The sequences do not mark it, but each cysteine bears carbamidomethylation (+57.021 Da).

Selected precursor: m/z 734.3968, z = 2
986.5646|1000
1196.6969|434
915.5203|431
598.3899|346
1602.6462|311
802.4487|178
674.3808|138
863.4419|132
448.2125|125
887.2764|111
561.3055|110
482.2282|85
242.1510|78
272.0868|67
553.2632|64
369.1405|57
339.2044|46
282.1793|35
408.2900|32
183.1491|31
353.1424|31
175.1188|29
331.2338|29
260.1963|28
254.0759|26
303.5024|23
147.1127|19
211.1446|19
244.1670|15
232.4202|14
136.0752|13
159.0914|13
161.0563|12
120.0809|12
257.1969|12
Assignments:
ion	m/z
y1 +R	175.1188
y4 +GSE	448.2125
y5 +L	561.3055
y6 +L	674.3808
y7 +Q	802.4487
y8 +L	915.5203
y9 +A	986.5646
y11 +PI	1196.6969
b2 +(fo)-DQ	272.0868
b3 +P	369.1405
b4 +I	482.2282
b5 +A	553.2632
b2-H2O	254.0759
internal-PI-CO	183.1491
internal-PI	211.1446
internal-LQ	242.1510
internal-PIA	282.1793
internal-QPI	339.2044
Likeliest peptide: (fo)-DQPIALQLLGSER [good]
Elemental formula: C63H106N18O22
Calculated monoisotopic mass: 1466.7729 Da
Precursor error: +4.2 ppm
Share of listed intensity explained: 72%
Cleavages seen: 9 of 12
Source protein: malate dehydrogenase (NADP(+)) (NADP-mdh, Q9FNS5)
Taxon: Chlamydomonas reinhardtii
Neutral mass: 1466.779 Da

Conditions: The sample derives from Chlamydomonas reinhardtii. Cells disrupted with glass beads; membrane-enriched pellet solubilized in SDS/Laemmli, stacked in NuPAGE gel, in-gel trypsin digestion; nanoLC-MS/MS on a C18 column with 120-min gradient, Q Exactive HF, label-free. Sample conditions: material: cells, membrane-enriched pellet; treatment: control (UV-B blocked); time: 16 h; medium: High Salt Medium. enzyme=trypsin. Mass spectrometer: Q Exactive HF.